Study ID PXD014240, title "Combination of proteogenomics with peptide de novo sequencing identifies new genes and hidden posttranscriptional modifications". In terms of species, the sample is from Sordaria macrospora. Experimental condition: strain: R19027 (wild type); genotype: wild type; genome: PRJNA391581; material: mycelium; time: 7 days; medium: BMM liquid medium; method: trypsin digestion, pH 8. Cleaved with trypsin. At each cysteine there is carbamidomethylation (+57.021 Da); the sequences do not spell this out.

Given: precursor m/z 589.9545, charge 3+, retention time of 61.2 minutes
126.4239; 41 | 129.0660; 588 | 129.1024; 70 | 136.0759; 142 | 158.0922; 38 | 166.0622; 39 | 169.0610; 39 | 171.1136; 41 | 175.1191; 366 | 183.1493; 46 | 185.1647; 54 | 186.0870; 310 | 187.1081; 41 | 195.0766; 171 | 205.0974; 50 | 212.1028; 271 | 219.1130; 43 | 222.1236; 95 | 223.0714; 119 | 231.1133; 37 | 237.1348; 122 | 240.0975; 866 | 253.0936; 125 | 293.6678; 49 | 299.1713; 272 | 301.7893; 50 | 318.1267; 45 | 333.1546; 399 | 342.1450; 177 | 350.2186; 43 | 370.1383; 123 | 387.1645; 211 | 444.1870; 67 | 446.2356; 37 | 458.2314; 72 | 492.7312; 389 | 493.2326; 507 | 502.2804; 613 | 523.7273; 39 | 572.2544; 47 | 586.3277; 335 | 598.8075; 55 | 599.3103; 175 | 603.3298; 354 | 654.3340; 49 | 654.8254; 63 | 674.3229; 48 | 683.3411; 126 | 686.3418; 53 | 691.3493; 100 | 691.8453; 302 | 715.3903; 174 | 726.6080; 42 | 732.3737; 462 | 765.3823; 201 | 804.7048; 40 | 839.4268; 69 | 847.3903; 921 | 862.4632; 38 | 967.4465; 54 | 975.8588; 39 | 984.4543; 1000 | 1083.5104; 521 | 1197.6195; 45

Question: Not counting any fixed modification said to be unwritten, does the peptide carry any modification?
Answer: Yes, it has cyclisation to pyroglutamate on the N-terminus.

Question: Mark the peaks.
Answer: 175.1191 y1 +R | 502.2804 y4 +PMV | 603.3298 y5 +T | 732.3737 y6 +E | 847.3903 y7 +D | 984.4543 y8 +H | 492.7312 y8++ | 1083.5104 y9 +V | 598.8075 y10++ +L | 691.3493 y12++ +GQ | 240.0975 b2 +[Gln->pyro-Glu]-QQ | 387.1645 b3 +F | 444.1870 b4 +G | 572.2544 b5 +Q | 158.0922 y1-NH3 | 654.3340 y11-NH3++ | 223.0714 b2-NH3 | 370.1383 b3-NH3 | 212.1028 a2 | 186.0870 internal-GQ | 205.0974 internal-FG | 237.1348 internal-VH | 253.0936 internal-HD | 299.1713 internal-GQL | 333.1546 internal-QFG | 350.2186 internal-LVH | 446.2356 internal-FGQL

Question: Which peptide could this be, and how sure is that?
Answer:
1) [Gln->pyro-Glu]-QQFGQLVHDETPMVR: 99%